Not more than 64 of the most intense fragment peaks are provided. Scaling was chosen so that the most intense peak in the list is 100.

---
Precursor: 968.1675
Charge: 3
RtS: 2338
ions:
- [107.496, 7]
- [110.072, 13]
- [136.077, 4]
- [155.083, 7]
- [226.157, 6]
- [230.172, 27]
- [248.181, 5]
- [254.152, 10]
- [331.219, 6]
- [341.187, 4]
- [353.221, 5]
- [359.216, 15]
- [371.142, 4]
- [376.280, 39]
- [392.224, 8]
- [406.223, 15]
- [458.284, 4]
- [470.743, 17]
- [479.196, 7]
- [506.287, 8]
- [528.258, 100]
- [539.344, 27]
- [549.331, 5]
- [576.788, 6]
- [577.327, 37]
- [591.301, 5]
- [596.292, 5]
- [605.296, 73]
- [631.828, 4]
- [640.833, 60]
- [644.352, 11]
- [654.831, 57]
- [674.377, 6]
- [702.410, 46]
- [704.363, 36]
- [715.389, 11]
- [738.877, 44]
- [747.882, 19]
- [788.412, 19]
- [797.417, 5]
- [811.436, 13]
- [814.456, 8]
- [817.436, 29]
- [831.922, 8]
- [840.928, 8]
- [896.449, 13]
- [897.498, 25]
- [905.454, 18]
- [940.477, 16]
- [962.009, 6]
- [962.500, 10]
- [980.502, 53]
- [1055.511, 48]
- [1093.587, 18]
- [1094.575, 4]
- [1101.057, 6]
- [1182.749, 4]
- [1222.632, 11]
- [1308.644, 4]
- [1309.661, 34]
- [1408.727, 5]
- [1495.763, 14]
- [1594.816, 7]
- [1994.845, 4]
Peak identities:
mz,ion
376.280,y1 +K(+229.16)
539.344,y2 +Y
702.410,y3 +Y
817.436,y4 +D
980.502,y5 +Y
1093.587,y6 +I
1222.632,y7 +E
1309.661,y8 +S
1408.727,y9 +V
1495.763,y10 +S
359.216,b1 +(+229.16)-E
506.287,b2 +F
577.327,b3 +A
674.377,b4 +P
811.436,b5 +H
406.223,b5^2
940.477,b6 +E
470.743,b6^2
1055.511,b7 +D
528.258,b7^2
576.788,b8^2 +P
605.296,b9^2 +G
1308.644,b10 +V
654.831,b10^2
704.363,b11^2 +V
747.882,b12^2 +S
797.417,b13^2 +V
840.928,b14^2 +S
905.454,b15^2 +E
596.292,b9-H2O^2
738.877,b12-H2O^2
788.412,b13-H2O^2
831.922,b14-H2O^2
896.449,b15-H2O^2
331.219,a1
549.331,a3
155.083,int. PG
254.152,int. PGV
353.221,int. PGVV
479.196,int. PHED
110.072,immonium H
136.077,immonium Y
230.172,cleaved tag
ID: (+229.16)-EFAPHEDPGVVSVSEIYDYYK(+229.16) [high]
Mods: a TMT 6/10/11-plex tag on the N-terminus and a TMT 6/10/11-plex tag on K21
Chemical formula: C129[13C]8H198N26[15N]2O41
Calculated monoisotopic mass: 2901.4478 Da
Precursor mass error: +11.3 ppm
Intensity explained: 82%
Bond coverage: 20 of 20
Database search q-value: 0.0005
Measured neutral mass: 2901.481 Da
Order taken from the database: none

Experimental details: A single TMT-labelled proteomics run of an Erwinia sample, apparently testing acquisition settings (Top10 HCD, isolation width 2, stepped collision energy 45, 60 min gradient). TMT-labelled peptides; LC-MS/MS with Top10 HCD, isolation window 2, stepped collision energy 45, 60 min gradient. The peptides come from proteins digested with trypsin. Precursors were fragmented using HCD.